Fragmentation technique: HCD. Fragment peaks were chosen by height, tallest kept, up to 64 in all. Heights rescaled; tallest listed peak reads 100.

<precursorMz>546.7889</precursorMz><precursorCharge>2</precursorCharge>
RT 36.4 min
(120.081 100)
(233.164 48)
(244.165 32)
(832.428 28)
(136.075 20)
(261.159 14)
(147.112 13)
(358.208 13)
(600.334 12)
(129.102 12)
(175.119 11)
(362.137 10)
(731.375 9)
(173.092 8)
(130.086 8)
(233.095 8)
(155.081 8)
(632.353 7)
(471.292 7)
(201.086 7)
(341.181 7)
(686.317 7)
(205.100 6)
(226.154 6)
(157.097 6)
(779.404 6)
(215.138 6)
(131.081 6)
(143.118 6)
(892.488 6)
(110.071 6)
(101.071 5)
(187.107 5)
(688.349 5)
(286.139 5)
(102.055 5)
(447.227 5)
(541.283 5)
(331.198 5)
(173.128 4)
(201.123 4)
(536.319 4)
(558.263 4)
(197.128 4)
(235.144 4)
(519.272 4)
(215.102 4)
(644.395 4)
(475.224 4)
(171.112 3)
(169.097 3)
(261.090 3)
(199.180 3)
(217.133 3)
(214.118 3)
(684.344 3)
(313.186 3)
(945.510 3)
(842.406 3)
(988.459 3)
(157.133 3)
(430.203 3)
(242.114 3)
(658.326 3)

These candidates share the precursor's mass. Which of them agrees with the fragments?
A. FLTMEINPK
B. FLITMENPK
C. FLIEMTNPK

Result: A, FLTMEINPK. b and y ion matches: 9 for A, 6 for B and 6 for C.

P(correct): 0.99
Peak labels: y1 at 147.112; y2 at 244.165; y3 at 358.208; y4 at 471.292; y5 at 600.334; y6 at 731.375; y7 at 832.428; y8 at 945.510; b2 at 261.159; y1-H2O at 129.102; y1-NH3 at 130.086; y2-H2O at 226.154; y3-NH3 at 341.181; a2 at 233.164; LT-H2O internal at 197.128; TM-CO internal at 205.100; LT internal at 215.138; TM internal at 233.095; ME internal at 261.090; TME internal at 362.137; LTME internal at 475.224; imm. E at 102.055; imm. F at 120.081